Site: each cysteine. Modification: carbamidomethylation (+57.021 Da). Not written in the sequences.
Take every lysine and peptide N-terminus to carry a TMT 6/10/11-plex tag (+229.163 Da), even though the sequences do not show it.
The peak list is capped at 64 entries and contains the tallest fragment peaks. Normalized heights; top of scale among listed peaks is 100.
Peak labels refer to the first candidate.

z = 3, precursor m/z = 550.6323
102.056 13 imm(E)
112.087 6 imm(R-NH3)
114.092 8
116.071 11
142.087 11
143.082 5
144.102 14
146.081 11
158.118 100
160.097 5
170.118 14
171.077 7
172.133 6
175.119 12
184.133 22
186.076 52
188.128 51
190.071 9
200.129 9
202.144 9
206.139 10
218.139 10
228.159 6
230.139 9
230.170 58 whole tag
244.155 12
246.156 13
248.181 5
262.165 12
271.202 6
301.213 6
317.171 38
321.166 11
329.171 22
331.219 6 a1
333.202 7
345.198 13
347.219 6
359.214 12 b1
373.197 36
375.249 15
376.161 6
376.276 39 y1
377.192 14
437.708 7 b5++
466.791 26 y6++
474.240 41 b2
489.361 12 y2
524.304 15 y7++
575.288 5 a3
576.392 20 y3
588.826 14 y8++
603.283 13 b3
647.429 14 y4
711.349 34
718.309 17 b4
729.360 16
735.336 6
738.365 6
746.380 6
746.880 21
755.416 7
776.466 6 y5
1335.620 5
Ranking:
1. EDEDREASLK	high, 99%
Modified residues: only the fixed ones
Theoretical neutral mass: 1648.8674 Da
Intensity explained: 31%
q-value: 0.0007
Measured neutral mass: 1648.875 Da

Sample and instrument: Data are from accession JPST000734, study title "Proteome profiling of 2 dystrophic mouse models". Sample origin: Mus musculus. Experimental condition: strain: C57BL/6 background; material: tibialis anterior muscle; health: mixed: healthy and Duchenne muscular dystrophy models; multiplexed genotypes: wild type, mdx, mdx52 (3 mice each); fraction: IEF fraction 25. The protease used was trypsin. The measurements used Q Exactive as the mass spectrometer and HCD for fragmentation.